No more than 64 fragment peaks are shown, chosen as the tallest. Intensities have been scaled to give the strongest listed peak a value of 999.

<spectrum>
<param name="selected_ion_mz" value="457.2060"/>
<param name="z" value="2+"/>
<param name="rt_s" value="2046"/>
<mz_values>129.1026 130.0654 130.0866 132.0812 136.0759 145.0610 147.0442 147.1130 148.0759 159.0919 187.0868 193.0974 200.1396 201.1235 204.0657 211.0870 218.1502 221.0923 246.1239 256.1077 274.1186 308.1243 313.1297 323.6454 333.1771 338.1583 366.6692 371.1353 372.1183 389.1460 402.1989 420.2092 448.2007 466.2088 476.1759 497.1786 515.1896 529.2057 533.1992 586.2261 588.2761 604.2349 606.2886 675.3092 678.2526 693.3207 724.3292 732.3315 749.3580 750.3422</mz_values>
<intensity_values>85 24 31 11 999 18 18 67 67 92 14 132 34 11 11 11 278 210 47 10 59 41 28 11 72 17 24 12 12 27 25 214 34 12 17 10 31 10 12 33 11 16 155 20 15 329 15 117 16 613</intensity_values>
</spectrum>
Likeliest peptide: YGSWSN[+0.9840]AK - 99%
Mods: deamidation on N6; Chemical formula: C41H56N10O14; Monoisotopic mass: 912.3977 Da; Precursor error: -0.3 ppm; Bond coverage: 7 of 7; Measured neutral mass: 912.397 Da
Peak identities: immonium Y (136.0759) | y7 (750.3422) | y6 (693.3207) | y2 (218.1502) | y4 (420.2092) | b2 (221.0923) | y5 (606.2886) | a2 (193.0974) | y7-H2O (732.3315) | immonium W (159.0919) | y1-H2O (129.1026) | y3 (333.1771) | y1 (147.1130) | internal SW (274.1186) | internal SW-CO (246.1239) | b3 (308.1243) | precursor-H2O^2 (448.2007) | y2-H2O (200.1396) | y1-NH3 (130.0866) | internal WSN[+0.9840] (389.1460) | y4-H2O (402.1989) | y7-H2O^2 (366.6692) | y6-H2O (675.3092) | internal GS (145.0610) | internal SWSN[+0.9840] (476.1759) | y6-H2O^2 (338.1583) | b6-H2O (678.2526) | internal WSN[+0.9840]-H2O (371.1353) | y5-H2O (588.2761) | y2-NH3 (201.1235) | internal SW-H2O (256.1077)

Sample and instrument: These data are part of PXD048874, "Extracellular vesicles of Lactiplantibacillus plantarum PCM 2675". Sample details: organism: Lactiplantibacillus plantarum; strain: PCM 2675; material: extracellular vesicles; medium: MRS agar. Digest: trypsin. Measured on Q Exactive HF.